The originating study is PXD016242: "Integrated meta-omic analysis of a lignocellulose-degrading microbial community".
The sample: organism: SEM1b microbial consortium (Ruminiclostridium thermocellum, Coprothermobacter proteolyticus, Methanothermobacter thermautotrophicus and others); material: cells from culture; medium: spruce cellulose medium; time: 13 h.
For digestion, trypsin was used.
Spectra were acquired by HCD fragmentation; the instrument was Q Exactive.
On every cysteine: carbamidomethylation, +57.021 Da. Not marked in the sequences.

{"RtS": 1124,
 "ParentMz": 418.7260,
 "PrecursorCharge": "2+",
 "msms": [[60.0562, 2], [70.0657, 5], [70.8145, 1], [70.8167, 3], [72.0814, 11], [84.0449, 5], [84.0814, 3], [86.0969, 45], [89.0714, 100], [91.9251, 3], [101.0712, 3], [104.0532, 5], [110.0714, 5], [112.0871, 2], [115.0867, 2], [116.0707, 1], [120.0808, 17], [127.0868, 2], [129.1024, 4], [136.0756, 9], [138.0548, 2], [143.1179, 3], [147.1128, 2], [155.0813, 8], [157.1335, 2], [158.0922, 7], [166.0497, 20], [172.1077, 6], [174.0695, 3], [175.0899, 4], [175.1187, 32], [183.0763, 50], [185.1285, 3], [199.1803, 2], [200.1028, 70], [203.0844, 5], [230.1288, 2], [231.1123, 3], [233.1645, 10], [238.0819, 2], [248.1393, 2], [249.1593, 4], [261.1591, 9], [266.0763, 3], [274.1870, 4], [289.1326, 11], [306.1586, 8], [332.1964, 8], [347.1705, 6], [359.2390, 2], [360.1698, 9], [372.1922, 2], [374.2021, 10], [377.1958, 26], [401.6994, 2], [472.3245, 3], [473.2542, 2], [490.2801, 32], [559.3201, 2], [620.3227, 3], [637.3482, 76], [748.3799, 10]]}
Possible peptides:
1) AQFLAMR	very strong, 99%
PTMs: none
Chemical formula: C37H61N11O9S
Monoisotopic mass: 835.4374 Da
Matched intensity: 67%
Cleavages seen: 5 of 6
Residues the ladder does not order: A1-Q2
Ion assignments:
* 84.04 = immonium Q-NH3
* 86.10 = immonium L/I
* 101.07 = immonium Q
* 104.05 = immonium M
* 112.09 = immonium R-NH3
* 120.08 = immonium F
* 157.13 = int. LA-CO
* 158.09 = y1-NH3+
* 172.11 = a2+
* 175.09 = int. AM-CO
* 175.12 = y1+
* 183.08 = b2-NH3+
* 185.13 = int. LA
* 200.10 = b2+
* 203.08 = int. AM
* 233.16 = int. FL-CO
* 261.16 = int. FL
* 289.13 = y2-NH3+
* 306.16 = y2+
* 332.20 = int. FLA
* 347.17 = b3+
* 360.17 = y3-NH3+
* 377.20 = y3+
* 473.25 = y4-NH3+
* 490.28 = y4+
* 620.32 = y5-NH3+
* 637.35 = y5+
* 748.38 = y6-NH3+